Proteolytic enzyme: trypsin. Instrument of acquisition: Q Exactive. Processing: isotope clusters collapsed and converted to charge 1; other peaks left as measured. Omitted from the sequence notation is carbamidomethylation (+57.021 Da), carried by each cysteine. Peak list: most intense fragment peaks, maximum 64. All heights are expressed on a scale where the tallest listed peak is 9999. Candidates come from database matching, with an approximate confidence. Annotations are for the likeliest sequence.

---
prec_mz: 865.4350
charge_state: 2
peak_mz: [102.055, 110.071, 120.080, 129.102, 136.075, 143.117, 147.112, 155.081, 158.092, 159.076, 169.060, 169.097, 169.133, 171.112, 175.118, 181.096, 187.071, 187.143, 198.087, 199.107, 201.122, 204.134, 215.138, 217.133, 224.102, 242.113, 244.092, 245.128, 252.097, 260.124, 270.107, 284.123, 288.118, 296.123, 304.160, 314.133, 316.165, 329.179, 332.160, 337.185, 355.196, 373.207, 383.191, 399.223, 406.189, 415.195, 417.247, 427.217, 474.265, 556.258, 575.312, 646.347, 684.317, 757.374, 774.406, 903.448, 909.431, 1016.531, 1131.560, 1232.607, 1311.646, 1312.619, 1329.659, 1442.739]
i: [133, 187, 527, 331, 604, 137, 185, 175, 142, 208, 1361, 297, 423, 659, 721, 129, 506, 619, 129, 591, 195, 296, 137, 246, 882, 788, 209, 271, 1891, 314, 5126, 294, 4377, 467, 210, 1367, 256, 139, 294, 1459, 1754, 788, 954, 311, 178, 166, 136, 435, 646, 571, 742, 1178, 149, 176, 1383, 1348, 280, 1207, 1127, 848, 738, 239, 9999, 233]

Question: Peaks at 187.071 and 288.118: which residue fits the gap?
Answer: The observed gap, 101.047, agrees with the residue mass of threonine (T), 101.048.

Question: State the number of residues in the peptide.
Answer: Length: 16 residues.

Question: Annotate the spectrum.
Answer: 175.118 = y1 | 304.160 = y2 | 417.247 = y3 | 474.265 = y4 | 575.312 = y5 | 646.347 = y6 | 774.406 = y7 | 903.448 = y8 | 1016.531 = y9 | 1131.560 = y10 | 1232.607 = y11 | 1329.659 = y12 | 1442.739 = y13 | 187.071 = b2 | 288.118 = b3 | 158.092 = y1-NH3 | 757.374 = y7-NH3 | 1311.646 = y12-H2O | 169.060 = b2-H2O | 270.107 = b3-H2O | 383.191 = b4-H2O | 102.055 = a1 | 159.076 = a2 | 260.124 = a3 | 143.117 = int GL-CO | 171.112 = int GL | 181.096 = int PT-H2O | 187.143 = int TI-CO | 199.107 = int PT | 215.138 = int TI | 296.123 = int PTD-H2O | 314.133 = int PTD | 427.217 = int IPTD | 556.258 = int PTDLE | 684.317 = int PTDLEQ

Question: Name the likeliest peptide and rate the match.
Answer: EGTIPTDLEQATGLER
How sure: very high
Alternative assignments: -

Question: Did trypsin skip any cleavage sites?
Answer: No, none.

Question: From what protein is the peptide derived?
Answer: Cytochrome c oxidase subunit 4, mitochondrial (DASC09_053770, A0AAV5QT49, Saccharomycopsis crataegensis), residues 56 to 71.

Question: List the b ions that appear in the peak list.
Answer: b2 and b3.